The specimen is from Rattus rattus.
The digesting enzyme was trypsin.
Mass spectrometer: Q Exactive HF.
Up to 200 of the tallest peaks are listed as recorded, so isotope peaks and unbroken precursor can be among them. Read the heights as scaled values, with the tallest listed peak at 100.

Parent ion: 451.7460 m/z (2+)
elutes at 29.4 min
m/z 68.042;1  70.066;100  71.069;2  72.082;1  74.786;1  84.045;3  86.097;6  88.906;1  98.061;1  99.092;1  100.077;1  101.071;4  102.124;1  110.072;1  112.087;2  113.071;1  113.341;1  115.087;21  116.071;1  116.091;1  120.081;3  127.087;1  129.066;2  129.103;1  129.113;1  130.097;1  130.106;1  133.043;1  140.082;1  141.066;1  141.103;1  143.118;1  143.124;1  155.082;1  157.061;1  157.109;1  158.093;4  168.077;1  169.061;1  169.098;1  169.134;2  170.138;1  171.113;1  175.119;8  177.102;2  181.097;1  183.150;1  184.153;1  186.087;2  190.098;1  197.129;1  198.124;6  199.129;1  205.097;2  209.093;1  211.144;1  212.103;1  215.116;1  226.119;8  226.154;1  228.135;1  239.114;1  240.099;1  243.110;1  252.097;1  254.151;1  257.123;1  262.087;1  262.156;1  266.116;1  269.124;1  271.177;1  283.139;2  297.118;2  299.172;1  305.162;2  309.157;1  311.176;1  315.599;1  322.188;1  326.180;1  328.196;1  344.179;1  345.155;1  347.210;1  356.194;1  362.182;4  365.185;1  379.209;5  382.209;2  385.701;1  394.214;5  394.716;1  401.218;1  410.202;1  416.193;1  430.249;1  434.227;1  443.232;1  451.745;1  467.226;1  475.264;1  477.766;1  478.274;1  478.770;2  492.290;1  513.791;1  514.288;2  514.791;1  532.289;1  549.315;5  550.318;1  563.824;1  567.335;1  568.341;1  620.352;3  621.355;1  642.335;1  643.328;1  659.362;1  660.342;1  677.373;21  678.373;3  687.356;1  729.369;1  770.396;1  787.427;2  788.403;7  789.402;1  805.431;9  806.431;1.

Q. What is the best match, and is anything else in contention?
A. PQGAGLGFR [99%]

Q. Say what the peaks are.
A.
- y1 +R, 175.119
- y2 +F, 322.188
- y3 +G, 379.209
- y4 +L, 492.290
- y5 +G, 549.315
- y6 +A, 620.352
- y7 +G, 677.373
- y8 +Q, 805.431
- b2 +PQ, 226.119
- b3 +G, 283.139
- y1-H2O, 157.109
- y1-NH3, 158.093
- y2-NH3, 305.162
- y3-NH3, 362.182
- y4-NH3, 475.264
- y5-NH3, 532.289
- y7-NH3, 660.342
- y8-NH3, 788.403
- b2-NH3, 209.093
- b3-NH3, 266.116
- a2, 198.124
- parent-NH3++, 443.232
- parent++, 451.745
- internal GA, 129.066
- internal GL-CO, 143.118
- internal GL, 171.113
- internal GF-CO, 177.102
- internal QG, 186.087
- internal GF, 205.097
- internal GLG, 228.135
- internal QGA, 257.123
- internal GAGL, 299.172
- imm(P), 70.066
- imm(Q-NH3), 84.045
- imm(L/I), 86.097
- imm(Q), 101.071
- imm(R-NH3), 112.087
- imm(F), 120.081
- imm(R), 129.113
- imm(P) iso1, 71.069
- a2 iso1, 199.129
- y5 iso1, 550.318
- y6 iso1, 621.355
- y7 iso1, 678.373
- y8-NH3 iso1, 789.402
- y8 iso1, 806.431